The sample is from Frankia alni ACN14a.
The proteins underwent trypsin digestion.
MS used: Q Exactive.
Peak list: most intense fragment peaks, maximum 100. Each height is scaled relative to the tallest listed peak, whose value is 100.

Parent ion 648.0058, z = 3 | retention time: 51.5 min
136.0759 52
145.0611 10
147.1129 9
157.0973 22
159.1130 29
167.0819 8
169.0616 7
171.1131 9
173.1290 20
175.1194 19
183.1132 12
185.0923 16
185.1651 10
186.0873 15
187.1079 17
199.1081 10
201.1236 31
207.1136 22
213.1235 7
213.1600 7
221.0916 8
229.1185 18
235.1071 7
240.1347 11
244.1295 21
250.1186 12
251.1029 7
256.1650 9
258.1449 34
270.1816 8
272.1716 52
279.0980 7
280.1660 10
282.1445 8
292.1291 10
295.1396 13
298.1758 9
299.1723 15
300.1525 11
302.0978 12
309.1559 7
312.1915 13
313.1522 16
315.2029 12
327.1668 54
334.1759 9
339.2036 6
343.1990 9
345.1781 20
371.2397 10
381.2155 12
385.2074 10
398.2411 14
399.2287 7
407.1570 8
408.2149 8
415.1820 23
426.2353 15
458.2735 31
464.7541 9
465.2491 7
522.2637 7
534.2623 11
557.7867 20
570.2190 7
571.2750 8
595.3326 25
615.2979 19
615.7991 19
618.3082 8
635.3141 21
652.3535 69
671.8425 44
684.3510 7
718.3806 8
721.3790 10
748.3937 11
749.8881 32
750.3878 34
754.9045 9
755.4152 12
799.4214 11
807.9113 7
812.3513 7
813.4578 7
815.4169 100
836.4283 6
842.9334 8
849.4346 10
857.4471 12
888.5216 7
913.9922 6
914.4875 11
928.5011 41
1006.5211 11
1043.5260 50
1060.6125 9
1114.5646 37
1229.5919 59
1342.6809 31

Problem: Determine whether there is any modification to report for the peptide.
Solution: No, none to report.

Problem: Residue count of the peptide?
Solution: It contains 19 residues.

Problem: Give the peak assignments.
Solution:
m/z 175.1194: y1+ +R
m/z 272.1716: y2+ +P
m/z 371.2397: y3+ +V
m/z 458.2735: y4+ +S
m/z 595.3326: y5+ +H
m/z 652.3535: y6+ +G
m/z 815.4169: y7+ +Y
m/z 408.2149: y7++
m/z 928.5011: y8+ +I
m/z 464.7541: y8++
m/z 1043.5260: y9+ +D
m/z 522.2637: y9++
m/z 1114.5646: y10+ +A
m/z 557.7867: y10++
m/z 1229.5919: y11+ +D
m/z 615.2979: y11++
m/z 1342.6809: y12+ +L
m/z 671.8425: y12++
m/z 721.3790: y13++ +V
m/z 749.8881: y14++ +G
m/z 799.4214: y15++ +V
m/z 842.9334: y16++ +S
m/z 145.0611: b2+ +SG
m/z 258.1449: b3+ +L
m/z 345.1781: b4+ +S
m/z 240.1347: b3-H2O+
m/z 327.1668: b4-H2O+
m/z 426.2353: b5-H2O+
m/z 157.0973: internal VG
m/z 159.1130: internal SV-CO
m/z 171.1131: internal GL
m/z 173.1290: internal LS-CO
m/z 183.1132: internal LS-H2O
m/z 185.1651: internal VL-CO
m/z 187.1079: internal SV
m/z 201.1236: internal LS
m/z 213.1600: internal VL
m/z 221.0916: internal YG
m/z 229.1185: internal LD
m/z 244.1295: internal SVG
m/z 256.1650: internal VGV
m/z 270.1816: internal GVL
m/z 302.0978: internal DAD
m/z 334.1759: internal IYG
m/z 343.1990: internal SVGV
m/z 385.2074: internal GVLD
m/z 415.1820: internal LDAD
m/z 136.0759: immonium Y
m/z 615.7991: y11++ 13C
m/z 750.3878: y14++ 13C

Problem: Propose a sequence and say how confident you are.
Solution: SGLSVGVLDADIYGHSVPR (99%)

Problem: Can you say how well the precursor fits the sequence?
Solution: The theoretical value, m/z 648.0058, yields a relative error of 0.0 ppm.